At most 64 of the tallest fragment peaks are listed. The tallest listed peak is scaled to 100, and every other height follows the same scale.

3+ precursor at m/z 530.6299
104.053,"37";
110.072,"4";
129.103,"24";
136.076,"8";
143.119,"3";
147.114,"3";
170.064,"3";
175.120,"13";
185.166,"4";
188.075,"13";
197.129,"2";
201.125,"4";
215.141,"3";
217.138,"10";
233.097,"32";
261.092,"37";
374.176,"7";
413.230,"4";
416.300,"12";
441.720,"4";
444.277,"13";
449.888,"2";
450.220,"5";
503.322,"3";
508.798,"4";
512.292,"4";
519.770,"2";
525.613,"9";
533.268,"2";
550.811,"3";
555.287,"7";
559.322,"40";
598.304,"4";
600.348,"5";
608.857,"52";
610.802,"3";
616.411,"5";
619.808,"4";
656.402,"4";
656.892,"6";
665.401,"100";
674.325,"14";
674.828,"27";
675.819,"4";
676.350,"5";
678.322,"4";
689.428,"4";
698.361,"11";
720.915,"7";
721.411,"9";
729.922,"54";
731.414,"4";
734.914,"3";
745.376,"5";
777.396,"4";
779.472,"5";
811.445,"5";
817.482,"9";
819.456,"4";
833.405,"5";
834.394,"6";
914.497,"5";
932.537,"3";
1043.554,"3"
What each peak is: 175.120 [y1] | 416.300 [y3] | 444.277 [y7++] | 508.798 [y8++] | 559.322 [y9++] | 608.857 [y10++] | 665.401 [y11++] | 729.922 [y12++] | 261.092 [b2] | 374.176 [b3] | 550.811 [y9-NH3++] | 600.348 [y10-NH3++] | 656.892 [y11-NH3++] | 720.915 [y12-H2O++] | 721.411 [y12-NH3++] | 233.097 [a2] | 201.125 [int VT] | 104.053 [imm M]
Call: MELVTESRLDKLR
Confidence in the match: 99%
Close rivals: nothing close
Elemental formula: C67H120N20O22S; Theoretical neutral mass: 1588.8607 Da; Backbone bonds with an ion: 8 of 12; Source protein: Aminopeptidase YpdF (DEACI_2490, A0A8S0WGS5); Location: 1-13

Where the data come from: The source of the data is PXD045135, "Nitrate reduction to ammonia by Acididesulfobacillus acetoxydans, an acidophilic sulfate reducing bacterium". The sample was obtained from Acididesulfobacillus acetoxydans. Conditions of this sample: strain: DSM 29876; material: cells; medium: anoxic basal medium with glycerol and yeast extract; time: mid-exponential phase; treatment: nitrate as electron acceptor (20 mM nitrate). Cleavage enzyme: trypsin. These are HCD spectra acquired on Orbitrap Exploris 480.